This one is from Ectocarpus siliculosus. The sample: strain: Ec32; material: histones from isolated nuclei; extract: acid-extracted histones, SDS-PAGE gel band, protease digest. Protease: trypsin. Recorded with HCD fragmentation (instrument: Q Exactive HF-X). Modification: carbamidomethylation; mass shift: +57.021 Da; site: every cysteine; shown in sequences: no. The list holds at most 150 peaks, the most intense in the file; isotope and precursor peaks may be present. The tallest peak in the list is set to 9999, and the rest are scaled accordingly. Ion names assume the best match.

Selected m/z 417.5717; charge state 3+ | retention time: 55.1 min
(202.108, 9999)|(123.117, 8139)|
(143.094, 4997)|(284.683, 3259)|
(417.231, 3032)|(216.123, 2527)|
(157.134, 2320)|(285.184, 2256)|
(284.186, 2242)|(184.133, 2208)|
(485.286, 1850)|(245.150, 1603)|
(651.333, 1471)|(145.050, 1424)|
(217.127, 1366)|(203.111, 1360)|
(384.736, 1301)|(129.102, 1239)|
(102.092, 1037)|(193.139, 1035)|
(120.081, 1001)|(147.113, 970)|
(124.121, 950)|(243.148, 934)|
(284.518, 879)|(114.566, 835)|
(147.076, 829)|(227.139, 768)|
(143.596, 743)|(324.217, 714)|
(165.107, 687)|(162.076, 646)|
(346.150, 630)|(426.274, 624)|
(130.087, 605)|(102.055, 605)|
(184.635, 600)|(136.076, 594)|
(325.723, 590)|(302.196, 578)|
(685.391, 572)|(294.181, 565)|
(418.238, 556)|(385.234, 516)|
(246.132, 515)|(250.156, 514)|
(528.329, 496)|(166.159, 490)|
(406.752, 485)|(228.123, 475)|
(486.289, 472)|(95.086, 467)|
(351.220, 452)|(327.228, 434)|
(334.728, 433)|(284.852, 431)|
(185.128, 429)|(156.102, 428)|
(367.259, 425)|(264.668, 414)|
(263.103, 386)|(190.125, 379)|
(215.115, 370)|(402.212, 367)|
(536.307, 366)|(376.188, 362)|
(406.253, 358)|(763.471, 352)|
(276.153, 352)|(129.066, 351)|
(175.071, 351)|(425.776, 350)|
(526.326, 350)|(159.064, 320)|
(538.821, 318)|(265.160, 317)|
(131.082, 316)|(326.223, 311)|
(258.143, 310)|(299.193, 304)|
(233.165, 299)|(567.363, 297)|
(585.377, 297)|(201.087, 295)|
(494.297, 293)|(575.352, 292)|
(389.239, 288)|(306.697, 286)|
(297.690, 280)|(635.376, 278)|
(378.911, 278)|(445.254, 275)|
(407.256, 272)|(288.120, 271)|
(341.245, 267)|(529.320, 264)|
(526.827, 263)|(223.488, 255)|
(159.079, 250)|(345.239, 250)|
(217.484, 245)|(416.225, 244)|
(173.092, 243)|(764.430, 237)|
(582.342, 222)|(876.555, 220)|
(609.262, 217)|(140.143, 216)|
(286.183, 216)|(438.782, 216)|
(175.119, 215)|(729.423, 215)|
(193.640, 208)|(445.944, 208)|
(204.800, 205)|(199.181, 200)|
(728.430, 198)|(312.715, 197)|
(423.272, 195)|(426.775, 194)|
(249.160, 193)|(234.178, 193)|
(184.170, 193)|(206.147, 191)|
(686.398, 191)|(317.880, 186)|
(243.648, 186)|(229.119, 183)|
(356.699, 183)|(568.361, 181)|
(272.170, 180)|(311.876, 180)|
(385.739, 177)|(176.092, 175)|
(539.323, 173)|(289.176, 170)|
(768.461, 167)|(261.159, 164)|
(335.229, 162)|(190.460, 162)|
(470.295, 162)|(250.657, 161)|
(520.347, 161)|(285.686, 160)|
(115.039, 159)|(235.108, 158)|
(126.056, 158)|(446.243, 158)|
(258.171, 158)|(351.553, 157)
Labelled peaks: 147.11 [y1+ +K], 294.18 [y2+ +F], 520.35 [y4+ +IL], 635.38 [y5+ +D], 763.47 [y6+ +K], 876.56 [y7+ +I], 438.78 [y7++], 538.82 [y9++ +AE], 582.34 [y10++ +S], 175.07 [b2+ +SS], 129.10 [y1-H2O+], 130.09 [y1-NH3+], 494.30 [y8-H2O++], 147.08 [a2+], 102.06 [imm(E)], 120.08 [imm(F)], 539.32 [y9++ isotope]
Interpretation: SSAEIKDILFK
Confidence in the match: very likely, 90%
Modified residues: none
Intensity explained: 8%
Protein match: cytochrome-c oxidase (cox2, E6ZES9)
Position in protein: 1063-1073
Neutral mass: 1249.693 Da
Order not shown by the fragments: A3-E4